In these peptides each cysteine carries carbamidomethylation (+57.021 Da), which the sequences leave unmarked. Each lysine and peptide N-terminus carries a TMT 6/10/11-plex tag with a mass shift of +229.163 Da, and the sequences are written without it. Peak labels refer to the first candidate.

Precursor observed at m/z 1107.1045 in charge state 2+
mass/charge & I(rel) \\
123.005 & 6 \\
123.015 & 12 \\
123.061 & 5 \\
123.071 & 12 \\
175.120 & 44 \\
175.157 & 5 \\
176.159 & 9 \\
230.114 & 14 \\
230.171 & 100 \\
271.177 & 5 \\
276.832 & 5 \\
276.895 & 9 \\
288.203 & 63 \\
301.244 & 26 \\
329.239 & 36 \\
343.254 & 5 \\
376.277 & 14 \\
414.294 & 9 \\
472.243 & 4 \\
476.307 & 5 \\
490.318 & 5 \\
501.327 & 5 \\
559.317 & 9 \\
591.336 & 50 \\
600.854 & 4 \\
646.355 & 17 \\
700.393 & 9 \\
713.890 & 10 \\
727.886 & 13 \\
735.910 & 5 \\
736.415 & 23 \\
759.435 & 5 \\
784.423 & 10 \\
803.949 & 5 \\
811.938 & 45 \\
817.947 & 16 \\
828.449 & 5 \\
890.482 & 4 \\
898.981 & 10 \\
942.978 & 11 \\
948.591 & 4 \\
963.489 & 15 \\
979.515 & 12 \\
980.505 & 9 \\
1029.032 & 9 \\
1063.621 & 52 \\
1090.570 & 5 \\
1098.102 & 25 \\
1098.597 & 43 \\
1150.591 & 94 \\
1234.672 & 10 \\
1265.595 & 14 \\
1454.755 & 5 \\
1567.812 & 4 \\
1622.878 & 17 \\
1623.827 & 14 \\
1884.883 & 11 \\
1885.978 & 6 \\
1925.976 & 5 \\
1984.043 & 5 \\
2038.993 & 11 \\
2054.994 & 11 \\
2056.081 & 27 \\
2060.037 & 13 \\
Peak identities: 175.120: y1; 230.114: internal SAA; 230.171: intact tag; 271.177: y2-NH3; 288.203: y2; 301.244: a1; 329.239: b1; 476.307: b2; 559.317: y5; 591.336: b3; 646.355: y6; 727.886: b9^2; 759.435: y7; 784.423: b10^2; 811.938: y13^2; 890.482: b13-NH3^2; 898.981: b13^2; 942.978: y15^2; 948.591: b4; 963.489: b14^2; 979.515: y9; 1063.621: b5; 1098.102: prec-H2O^2; 1098.597: prec-NH3^2; 1150.591: y11; 1234.672: b7; 1265.595: y12; 1454.755: b9; 1622.878: y13; 1925.976: b14
Sequences that fit:
1. VFDKDGNGYISAAELR, 99%
Chemical formula: C93[13C]8H159N23[15N]2O30 | Monoisotopic mass: 2212.1894 Da | Matched intensity: 71% | Bond coverage: 12 of 15 | Taxon: Homo sapiens

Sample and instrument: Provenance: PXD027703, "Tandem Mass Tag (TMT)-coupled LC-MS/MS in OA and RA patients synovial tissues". Source organism: Homo sapiens. Sample conditions: run type: fraction series; material: synovial tissue; mixed groups: rheumatoid arthritis pools and osteoarthritis pools; extract: high pH reversed-phase peptide fraction. Protease for the digest: trypsin. Acquired on Q Exactive with HCD.